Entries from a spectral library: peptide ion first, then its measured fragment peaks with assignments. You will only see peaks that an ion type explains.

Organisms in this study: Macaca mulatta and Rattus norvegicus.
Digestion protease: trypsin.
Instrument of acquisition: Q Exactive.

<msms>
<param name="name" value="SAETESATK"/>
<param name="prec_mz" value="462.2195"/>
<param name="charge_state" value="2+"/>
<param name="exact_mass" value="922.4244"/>
<mz_array>84.045 84.081 102.055 129.102 130.086 131.081 147.113 159.076 248.160 288.119 319.198 406.229 517.260 535.270 636.317 747.348 765.361</mz_array>
<intensity_array>8.9 44.5 17.7 53.1 11.2 100.0 22.5 56.4 12.6 5.8 3.2 23.5 6.1 9.0 32.8 14.1 34.2</intensity_array>
<assignment>"Imm-E-H2O" "Imm-K-NH3" "Imm-E" "y1-H2O" "y1-NH3" "a2" "y1" "b2" "y2" "b3" "y3" "y4" "y5-H2O" "y5" "y6" "y7-H2O" "y7"</assignment>
</msms>
Probability correct: 99%

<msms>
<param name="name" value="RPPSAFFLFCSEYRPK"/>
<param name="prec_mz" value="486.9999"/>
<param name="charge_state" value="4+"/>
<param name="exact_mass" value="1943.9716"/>
<mz_array>136.075 223.089 233.163 244.164 251.082 254.159 261.158 267.147 295.142 390.204 420.233 438.241 481.284 509.280 515.241 563.326 628.353 645.315 656.346 692.370 775.419 779.398 803.412 882.407 1029.476 1142.559</mz_array>
<intensity_array>12.0 28.3 76.3 13.3 18.2 13.4 32.1 15.0 5.5 11.1 17.7 17.7 46.8 97.4 26.9 51.2 42.6 5.2 79.7 17.8 25.3 74.1 31.8 100.0 59.0 8.9</intensity_array>
<assignment>"Imm-Y" "internal FC-CO" "internal FL-CO" "y2" "internal FC" "b2" "internal FL" "internal FF-CO" "internal FF" "y6^2+" "b4-H2O" "b4" "a5" "b5" "y8^2+" "y4" "a6" "y10^2+" "b6" "y5" "a7" "y6" "b7" "y7" "y8" "y9"</assignment>
</msms>
Probability correct: 99%

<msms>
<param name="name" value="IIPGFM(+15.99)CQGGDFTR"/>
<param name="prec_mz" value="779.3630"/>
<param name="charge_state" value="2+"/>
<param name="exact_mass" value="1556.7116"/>
<mz_array>120.081 127.086 155.081 175.118 199.180 227.174 259.139 276.166 295.111 302.149 423.233 449.184 552.196 557.241 589.242 589.740 595.283 634.277 652.302 657.270 657.769 666.276 883.370 966.405 1030.403 1113.477 1170.495 1177.467 1234.498 1267.547 1331.544</mz_array>
<intensity_array>14.0 3.7 24.0 10.2 32.5 5.4 2.0 4.2 5.5 18.2 21.8 9.9 3.1 1.8 3.0 3.3 6.9 33.0 27.0 4.0 5.3 100.0 36.4 16.0 10.7 7.6 14.1 5.1 14.9 29.3 18.8</intensity_array>
<assignment>"Imm-F" "internal PG-CO" "internal PG" "y1" "a2" "b2" "y2-NH3" "y2" "internal FM(+15.99)" "internal PGF" "y3" "internal PGFM(+15.99)" "internal PGFM(+15.99)C" "y10-CH4SO^2+" "y10^2+" "y10^2+ M+1" "y5" "y12-CH4SO^2+" "y6" "y12-H2O^2+" "y12-NH3^2+" "y12^2+" "y8" "y9-CH4SO" "y9" "y10-CH4SO" "y11-CH4SO" "y10" "y11" "y12-CH4SO" "y12"</assignment>
</msms>
Probability correct: 99%